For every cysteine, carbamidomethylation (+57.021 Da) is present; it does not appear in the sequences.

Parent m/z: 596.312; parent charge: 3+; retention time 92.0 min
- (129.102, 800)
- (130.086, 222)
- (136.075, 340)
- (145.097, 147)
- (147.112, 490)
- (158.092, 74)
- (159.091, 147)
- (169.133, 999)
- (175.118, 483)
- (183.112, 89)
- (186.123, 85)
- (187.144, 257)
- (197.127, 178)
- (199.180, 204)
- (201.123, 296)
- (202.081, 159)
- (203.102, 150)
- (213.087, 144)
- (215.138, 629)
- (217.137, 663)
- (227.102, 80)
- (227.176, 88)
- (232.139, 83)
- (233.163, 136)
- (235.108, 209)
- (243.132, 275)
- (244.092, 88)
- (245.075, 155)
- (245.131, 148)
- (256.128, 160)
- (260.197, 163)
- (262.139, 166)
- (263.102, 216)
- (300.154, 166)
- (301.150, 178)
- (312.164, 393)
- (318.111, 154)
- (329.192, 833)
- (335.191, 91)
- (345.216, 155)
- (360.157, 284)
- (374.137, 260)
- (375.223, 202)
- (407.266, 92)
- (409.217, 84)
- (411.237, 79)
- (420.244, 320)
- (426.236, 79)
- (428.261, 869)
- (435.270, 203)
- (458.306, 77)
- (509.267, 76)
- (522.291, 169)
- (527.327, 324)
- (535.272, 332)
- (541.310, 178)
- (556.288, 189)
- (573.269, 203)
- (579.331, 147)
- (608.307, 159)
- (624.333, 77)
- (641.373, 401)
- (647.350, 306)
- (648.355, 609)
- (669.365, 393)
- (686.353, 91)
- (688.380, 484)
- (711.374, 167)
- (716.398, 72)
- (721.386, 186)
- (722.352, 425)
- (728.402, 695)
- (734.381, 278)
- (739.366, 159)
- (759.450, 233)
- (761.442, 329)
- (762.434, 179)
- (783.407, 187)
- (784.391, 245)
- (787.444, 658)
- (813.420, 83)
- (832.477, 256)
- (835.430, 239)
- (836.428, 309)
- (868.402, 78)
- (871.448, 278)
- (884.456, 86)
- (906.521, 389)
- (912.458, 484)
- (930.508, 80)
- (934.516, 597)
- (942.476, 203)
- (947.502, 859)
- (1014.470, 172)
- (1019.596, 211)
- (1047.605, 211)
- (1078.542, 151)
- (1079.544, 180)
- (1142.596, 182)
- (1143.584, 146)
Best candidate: ITHGFLNEFSNVVPGR
Confidence: 0.99
PTMs: none
Calculated monoisotopic mass: 1785.9162 Da
Intensity explained: 27%
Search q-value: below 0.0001
Residues whose order the peaks leave open: I1-T2, H3-G4
Peak assignments:
  175.118 y1
  232.139 y2
  329.192 y3
  428.261 y4
  527.327 y5
  641.373 y6
  728.402 y7
  215.138 b2
  409.217 b4
  556.288 b5
  669.365 b6
  335.191 b6(2+)
  783.407 b7
  912.458 b8
  158.092 y1-NH3
  312.164 y3-NH3
  411.237 y4-NH3
  711.374 y7-NH3
  197.127 b2-H2O
  187.144 a2
  884.456 a8
  301.150 int(SNV)

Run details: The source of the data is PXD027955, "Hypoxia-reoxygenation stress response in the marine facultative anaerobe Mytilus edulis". Taxon: Mytilus edulis. The protein sample was treated with trypsin for digestion. Acquisition instrument: Q Exactive.